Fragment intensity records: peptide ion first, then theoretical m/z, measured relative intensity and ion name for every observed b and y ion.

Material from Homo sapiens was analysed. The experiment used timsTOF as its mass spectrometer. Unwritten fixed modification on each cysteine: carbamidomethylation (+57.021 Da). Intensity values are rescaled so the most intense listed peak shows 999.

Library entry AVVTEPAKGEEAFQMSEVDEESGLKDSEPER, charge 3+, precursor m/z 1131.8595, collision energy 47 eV
(401.214 493) y3
(500.271 312) b5
(530.257 231) y4
(559.278 637) y10++
(591.804 462) b12++
(617.289 400) y5
(732.316 225) y6
(745.834 999) y13++
(795.368 618) y14++
(796.456 331) b8
(952.459 462) b18++
(1009.972 549) b19++
(1111.563 212) b11
(1139.015 668) b21++
(1490.661 56) y13

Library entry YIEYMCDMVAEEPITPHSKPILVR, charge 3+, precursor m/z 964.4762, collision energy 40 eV
(277.155 524) b2
(406.197 441) b3
(475.301 682) y8++
(523.827 674) y9++
(569.261 899) b4
(597.408 158) y5
(679.419 400) y12++
(700.301 483) b5
(743.941 400) y13++
(843.981 691) y15++
(860.332 500) b6
(893.515 549) y16++
(959.035 674) y17++
(975.359 258) b7
(1016.548 458) y18++
(1046.647 475) y9
(1096.564 400) y19++
(1106.399 408) b8
(1162.084 774) y20++
(1205.468 791) b9
(1243.616 575) y21++
(1308.137 999) y22++
(1309.621 500) b22++

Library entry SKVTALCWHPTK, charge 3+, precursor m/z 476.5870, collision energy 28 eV
(248.160 568) y2
(345.213 788) y3
(487.287 999) b5
(557.279 568) y9++
(668.352 467) y5
(828.382 247) y6
(1012.503 559) y8

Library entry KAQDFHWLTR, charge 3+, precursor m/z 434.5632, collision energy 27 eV
(276.167 720) y2
(356.698 999) y5++
(364.180 621) b6++
(389.251 300) y3
(430.232 321) y6++
(443.225 257) b4
(575.330 992) y4
(587.294 392) y9++
(590.293 578) b5
(712.389 478) y5
(727.352 414) b6
(859.457 635) y6

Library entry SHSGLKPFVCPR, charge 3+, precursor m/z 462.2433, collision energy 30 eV
(225.098 219) b2
(272.172 404) y2
(369.152 508) b4
(388.200 589) y6++
(432.202 421) y3
(482.236 237) b5
(531.271 629) y4
(580.816 578) y10++
(610.331 121) b6
(678.339 820) y5
(775.392 999) y6
(903.487 364) y7
(1073.592 243) y9
(1160.625 271) y10

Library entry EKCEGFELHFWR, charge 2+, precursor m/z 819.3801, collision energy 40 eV
(361.198 485) y2
(418.175 276) b3
(508.267 866) y3
(604.240 999) b5
(645.326 400) y4
(758.410 894) y5
(887.452 942) y6
(993.435 676) b8
(1034.521 552) y7
(1091.542 476) y8
(1130.494 752) b9
(1220.585 523) y9